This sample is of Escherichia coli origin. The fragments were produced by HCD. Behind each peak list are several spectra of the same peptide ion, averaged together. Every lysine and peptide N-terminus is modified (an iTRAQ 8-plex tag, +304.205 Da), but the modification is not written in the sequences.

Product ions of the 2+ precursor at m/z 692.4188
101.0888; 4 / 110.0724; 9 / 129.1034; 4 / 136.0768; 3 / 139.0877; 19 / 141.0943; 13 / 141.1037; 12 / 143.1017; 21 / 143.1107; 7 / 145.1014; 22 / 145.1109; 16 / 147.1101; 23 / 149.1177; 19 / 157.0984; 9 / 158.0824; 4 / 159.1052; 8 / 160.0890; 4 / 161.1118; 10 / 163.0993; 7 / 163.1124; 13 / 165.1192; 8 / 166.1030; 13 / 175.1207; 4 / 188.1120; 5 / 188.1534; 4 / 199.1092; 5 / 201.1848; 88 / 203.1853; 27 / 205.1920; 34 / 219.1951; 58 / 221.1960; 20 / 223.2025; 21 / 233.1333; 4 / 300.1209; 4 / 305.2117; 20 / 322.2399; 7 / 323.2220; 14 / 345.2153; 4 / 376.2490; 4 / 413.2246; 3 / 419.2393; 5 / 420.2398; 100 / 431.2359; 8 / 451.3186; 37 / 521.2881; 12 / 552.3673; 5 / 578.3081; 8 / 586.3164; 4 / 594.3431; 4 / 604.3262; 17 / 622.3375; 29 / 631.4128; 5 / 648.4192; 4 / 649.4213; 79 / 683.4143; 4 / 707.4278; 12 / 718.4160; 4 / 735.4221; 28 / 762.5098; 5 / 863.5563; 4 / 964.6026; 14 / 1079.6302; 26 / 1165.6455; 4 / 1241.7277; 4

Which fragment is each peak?
451.3186 [y1], 552.3673 [y2], 649.4213 [y3], 762.5098 [y4], 863.5563 [y5], 964.6026 [y6], 420.2398 [b1], 521.2881 [b2], 622.3375 [b3], 735.4221 [b4], 631.4128 [y3-18], 604.3262 [b3-18], 594.3431 [a3], 707.4278 [a4], 683.4143 [parent-18^2], 305.2117 [intact tag]

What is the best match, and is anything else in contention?
N(deam)TTIPTK
Estimated confidence: 0.99